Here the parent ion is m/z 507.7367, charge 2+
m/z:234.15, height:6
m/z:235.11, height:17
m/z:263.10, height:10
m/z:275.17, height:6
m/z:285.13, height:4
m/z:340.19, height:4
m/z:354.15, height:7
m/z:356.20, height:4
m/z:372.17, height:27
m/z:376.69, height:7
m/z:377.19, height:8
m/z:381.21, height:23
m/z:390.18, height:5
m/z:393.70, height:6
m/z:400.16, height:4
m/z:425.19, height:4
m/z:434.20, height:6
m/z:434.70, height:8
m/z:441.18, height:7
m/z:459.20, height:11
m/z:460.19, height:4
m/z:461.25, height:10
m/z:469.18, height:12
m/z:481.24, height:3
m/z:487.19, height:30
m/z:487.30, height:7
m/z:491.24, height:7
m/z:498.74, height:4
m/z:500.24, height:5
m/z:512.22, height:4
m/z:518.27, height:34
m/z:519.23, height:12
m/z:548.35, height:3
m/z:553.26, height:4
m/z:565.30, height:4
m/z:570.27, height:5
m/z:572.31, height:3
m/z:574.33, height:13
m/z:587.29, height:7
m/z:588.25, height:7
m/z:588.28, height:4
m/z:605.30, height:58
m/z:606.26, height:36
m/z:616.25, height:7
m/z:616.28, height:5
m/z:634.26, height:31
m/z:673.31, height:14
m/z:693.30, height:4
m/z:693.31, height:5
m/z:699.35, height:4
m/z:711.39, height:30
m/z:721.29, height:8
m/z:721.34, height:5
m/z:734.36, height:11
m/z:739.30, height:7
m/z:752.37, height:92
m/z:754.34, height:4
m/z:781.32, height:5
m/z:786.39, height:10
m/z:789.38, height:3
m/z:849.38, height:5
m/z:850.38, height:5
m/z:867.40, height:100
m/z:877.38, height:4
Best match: FDFSHFSK (99%)
Modified residues: none
Calculated monoisotopic mass: 1013.4607 Da
Precursor mass error: -1.8 ppm
Explained intensity: 69%
Backbone bonds with an ion: 6 of 7
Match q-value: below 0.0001
Peak assignments:
234.15,y2
235.11,a2
263.10,b2
285.13,int HF
354.15,int FSH-H2O
372.17,int FSH
376.69,y6^2+
381.21,y3
425.19,y7-H2O^2+
434.20,y7^2+
459.20,int SHFS
487.19,int DFSH
518.27,y4
519.23,int FSHF
587.29,y5-H2O
588.28,y5-NH3
605.30,y5
606.26,a5
616.25,b5-H2O
634.26,b5
734.36,y6-H2O
752.37,y6
781.32,b6
849.38,y7-H2O
850.38,y7-NH3
867.40,y7

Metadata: This sample is of Flavobacterium sp. F52 origin. Recorded for this sample: strain: DSM2064 (UW101); material: whole cells; medium: minimal A medium with xyloglucan. Digestion enzyme: trypsin. The instrument was Orbitrap Fusion.